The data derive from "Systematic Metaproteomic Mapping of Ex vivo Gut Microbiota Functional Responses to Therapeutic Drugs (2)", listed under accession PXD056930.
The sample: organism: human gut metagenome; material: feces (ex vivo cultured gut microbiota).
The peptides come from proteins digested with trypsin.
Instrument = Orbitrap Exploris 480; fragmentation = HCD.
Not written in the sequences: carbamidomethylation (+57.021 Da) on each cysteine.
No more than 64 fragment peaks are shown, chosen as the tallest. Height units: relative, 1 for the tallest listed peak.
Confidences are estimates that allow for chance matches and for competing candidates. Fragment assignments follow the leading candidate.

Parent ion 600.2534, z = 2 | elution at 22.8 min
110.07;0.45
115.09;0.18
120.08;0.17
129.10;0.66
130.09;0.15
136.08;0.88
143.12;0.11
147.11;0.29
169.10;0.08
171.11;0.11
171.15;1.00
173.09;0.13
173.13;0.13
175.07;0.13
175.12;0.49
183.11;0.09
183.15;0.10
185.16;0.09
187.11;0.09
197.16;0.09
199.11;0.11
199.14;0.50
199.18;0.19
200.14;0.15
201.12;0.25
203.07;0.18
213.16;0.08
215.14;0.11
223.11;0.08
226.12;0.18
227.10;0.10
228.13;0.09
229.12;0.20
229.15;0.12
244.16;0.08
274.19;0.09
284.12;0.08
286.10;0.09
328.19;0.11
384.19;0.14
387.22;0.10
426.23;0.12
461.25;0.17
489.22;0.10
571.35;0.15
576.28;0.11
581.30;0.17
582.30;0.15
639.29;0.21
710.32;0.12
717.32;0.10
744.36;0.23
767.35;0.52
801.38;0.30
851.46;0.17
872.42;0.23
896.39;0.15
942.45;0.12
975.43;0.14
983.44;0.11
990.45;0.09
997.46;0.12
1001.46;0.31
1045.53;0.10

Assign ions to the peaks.
175.12 y1+, 639.29 y5+, 710.32 y6+, 767.35 y7+, 896.39 y8+, 203.07 b2+, 286.10 b3-H2O+, 175.07 a2+, 120.08 imm F

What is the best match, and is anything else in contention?
  SDTEGAGEMFR: 0.99

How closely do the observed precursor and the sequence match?
The mass error is -0.2 ppm, as the calculated m/z is 600.2535.